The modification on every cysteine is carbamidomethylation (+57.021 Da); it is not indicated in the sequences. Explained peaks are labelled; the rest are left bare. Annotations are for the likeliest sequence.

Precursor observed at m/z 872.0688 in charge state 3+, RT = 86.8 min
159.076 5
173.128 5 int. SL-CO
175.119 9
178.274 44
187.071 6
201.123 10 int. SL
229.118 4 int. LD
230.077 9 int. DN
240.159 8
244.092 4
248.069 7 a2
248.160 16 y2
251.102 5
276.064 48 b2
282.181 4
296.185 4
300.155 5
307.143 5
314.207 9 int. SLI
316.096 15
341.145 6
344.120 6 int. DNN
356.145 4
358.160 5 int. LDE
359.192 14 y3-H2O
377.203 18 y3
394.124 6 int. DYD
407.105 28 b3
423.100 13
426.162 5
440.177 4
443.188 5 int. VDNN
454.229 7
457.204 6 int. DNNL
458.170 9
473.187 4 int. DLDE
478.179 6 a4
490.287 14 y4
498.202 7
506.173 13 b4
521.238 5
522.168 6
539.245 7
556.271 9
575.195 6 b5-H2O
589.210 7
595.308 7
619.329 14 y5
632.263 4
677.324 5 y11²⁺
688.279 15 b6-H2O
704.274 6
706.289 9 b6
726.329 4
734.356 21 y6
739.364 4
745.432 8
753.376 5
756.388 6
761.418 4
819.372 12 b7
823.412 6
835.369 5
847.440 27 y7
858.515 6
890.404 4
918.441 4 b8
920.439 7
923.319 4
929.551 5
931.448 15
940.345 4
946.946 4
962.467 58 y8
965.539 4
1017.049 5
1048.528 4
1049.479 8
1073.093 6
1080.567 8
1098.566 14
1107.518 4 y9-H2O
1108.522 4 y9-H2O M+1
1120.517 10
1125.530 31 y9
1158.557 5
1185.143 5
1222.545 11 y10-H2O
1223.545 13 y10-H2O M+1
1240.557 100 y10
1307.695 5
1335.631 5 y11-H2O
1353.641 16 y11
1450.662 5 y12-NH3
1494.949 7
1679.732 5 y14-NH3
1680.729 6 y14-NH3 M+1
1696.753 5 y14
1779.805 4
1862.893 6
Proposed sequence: DCMVSLIVDNNLDYDLDEIETK, probability 0.99
Molecular formula: C110H176N26O43S2; Precursor mass error: +0.8 ppm; Cleavages seen: 16 of 21; Protein: DNA replication licensing factor MCM4 (MCM4, P30665); Position in protein: 278-299; Taxon: Saccharomyces cerevisiae; Observed mass: 2613.185 Da

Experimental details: In terms of species, the sample is from Saccharomyces cerevisiae. Sample conditions: run type: fraction series; material: purified MCM2-7 double hexamer-Sld3/Sld7 protein complex; treatment: BS3 crosslinking; dose: 5 mM BS3; extract: tryptic peptides, size exclusion enriched crosslinked peptides; fraction: SEC fraction 7. enzyme=trypsin. Measurements were performed with Orbitrap Fusion Lumos as the instrument.